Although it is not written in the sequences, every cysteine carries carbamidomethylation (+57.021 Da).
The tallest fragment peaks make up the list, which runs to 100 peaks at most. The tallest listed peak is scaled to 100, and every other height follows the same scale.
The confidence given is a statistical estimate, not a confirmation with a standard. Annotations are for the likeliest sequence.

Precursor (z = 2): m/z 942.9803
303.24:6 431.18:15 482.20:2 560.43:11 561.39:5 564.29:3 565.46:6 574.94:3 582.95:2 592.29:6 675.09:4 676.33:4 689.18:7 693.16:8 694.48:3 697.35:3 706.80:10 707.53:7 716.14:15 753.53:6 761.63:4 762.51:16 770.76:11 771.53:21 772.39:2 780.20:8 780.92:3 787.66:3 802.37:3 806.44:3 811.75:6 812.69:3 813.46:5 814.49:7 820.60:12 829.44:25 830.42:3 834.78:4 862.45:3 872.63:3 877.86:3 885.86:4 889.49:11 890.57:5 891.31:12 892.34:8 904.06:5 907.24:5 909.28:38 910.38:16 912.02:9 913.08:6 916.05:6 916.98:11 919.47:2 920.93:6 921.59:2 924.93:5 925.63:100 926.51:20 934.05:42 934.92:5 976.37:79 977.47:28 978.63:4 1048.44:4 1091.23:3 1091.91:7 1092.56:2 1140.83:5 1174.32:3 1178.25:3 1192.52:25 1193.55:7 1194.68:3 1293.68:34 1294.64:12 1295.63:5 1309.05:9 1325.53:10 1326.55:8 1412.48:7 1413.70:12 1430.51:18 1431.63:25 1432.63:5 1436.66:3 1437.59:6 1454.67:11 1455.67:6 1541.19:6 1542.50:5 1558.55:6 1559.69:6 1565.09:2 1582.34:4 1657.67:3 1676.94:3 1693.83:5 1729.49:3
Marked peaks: 303.24 y2 +QR, 431.18 y3 +K, 560.43 y4 +E, 689.18 y5 +E, 802.37 y6 +L, 889.49 y7 +S, 976.37 y8 +S, 1192.52 y10 +TD, 1293.68 y11 +T, 1430.51 y12 +H, 716.14 y12²⁺, 1558.55 y13 +Q, 1657.67 y14 +V, 829.44 y14²⁺, 592.29 b5, 909.28 b8 +TTD, 1325.53 b12, 1454.67 b13 +E, 1413.70 y12-NH3, 706.80 y12-H2O²⁺, 770.76 y13-H2O²⁺, 820.60 y14-H2O²⁺, 891.31 b8-H2O, 1436.66 b13-H2O, 1437.59 b13-NH3, 1693.83 b15-NH3, 564.29 a5, 934.05 p-H2O²⁺, 561.39 y4 iso1, 890.57 y7 iso1, 910.38 b8 iso1, 977.47 y8 iso1, 1193.55 y10 iso1, 1294.64 y11 iso1, 1326.55 b12 iso1, 1455.67 b13 iso1, 1559.69 y13 iso1
Interpretation: NIVQHTTDSSLEEKQR
Estimated confidence: 99%
Modifications: none; Theoretical neutral mass: 1883.9337 Da; Explained intensity: 54%; Cleavages seen: 12 of 15; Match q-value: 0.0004; Neutral mass: 1883.946 Da

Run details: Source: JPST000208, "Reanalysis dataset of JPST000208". This one is from Homo sapiens. Sample conditions: material: cultured cells; health: colorectal cancer; mixed cell lines: SW480 (non-metastatic) and SW620 (metastatic). Proteolysis: trypsin. Spectrometer: LTQ Orbitrap Velos. The fragment scans are low resolution (about ±0.5 m/z).